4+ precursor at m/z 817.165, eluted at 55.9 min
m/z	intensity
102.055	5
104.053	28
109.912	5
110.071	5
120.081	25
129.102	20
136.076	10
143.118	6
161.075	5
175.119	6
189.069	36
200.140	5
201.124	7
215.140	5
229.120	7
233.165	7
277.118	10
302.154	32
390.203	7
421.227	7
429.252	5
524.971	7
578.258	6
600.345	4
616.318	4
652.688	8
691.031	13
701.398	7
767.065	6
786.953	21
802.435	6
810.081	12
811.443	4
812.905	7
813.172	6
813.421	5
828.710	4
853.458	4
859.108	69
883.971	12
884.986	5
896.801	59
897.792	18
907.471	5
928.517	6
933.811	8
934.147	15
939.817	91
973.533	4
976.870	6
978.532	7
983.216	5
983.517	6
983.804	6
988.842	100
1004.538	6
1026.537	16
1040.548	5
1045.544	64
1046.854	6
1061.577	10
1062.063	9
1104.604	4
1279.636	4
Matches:
#1 MGLFEIFEIDDEVRRMINENLTSPQLR (confidence 0.99)
Modifications: none | Share of listed intensity explained: 72% | Bonds covered: 14 of 26 | Source protein: Type II secretion system protein E (Amuc_1586, B2ULL9) | Location: 482-508 | Organism: Akkermansia muciniphila | Neutral mass: 3264.631 Da | Residues the ladder does not order: I9-D10, E12-E19, N20-L21, S23-L26
Peak annotations: 102.055 [imm E] | 104.053 [imm M] | 120.081 [imm F] | 161.075 [a2] | 175.119 [y1] | 189.069 [b2] | 201.124 [int. ID-CO] | 215.140 [int. LT] | 229.120 [int. ID] | 277.118 [int. FE] | 302.154 [b3] | 390.203 [int. LFE] | 578.258 [b5] | 600.345 [y5] | 652.688 [y16(3+)] | 691.031 [y17(3+)] | 701.398 [y6] | 767.065 [y19(3+)] | 810.081 [y20(3+)] | 812.905 [p-NH3(4+)] | 859.108 [y21(3+)] | 896.801 [y22(3+)] | 928.517 [y8] | 939.817 [y23(3+)] | 978.532 [y16(2+)] | 988.842 [y24(3+)] | 1026.537 [y25(3+)] | 1040.548 [y9-NH3] | 1045.544 [y26(3+)] | 1279.636 [y21-NH3(2+)]

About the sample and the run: Taxon: Akkermansia muciniphila ATCC BAA-835. The sample: strain: MucT (ATCC BAA-835); material: cells; medium: basal medium; treatment: vehicle control; time: 21 h. Digestion was done with trypsin. Peptides were fragmented with HCD and the spectra were recorded on Orbitrap Exploris 480.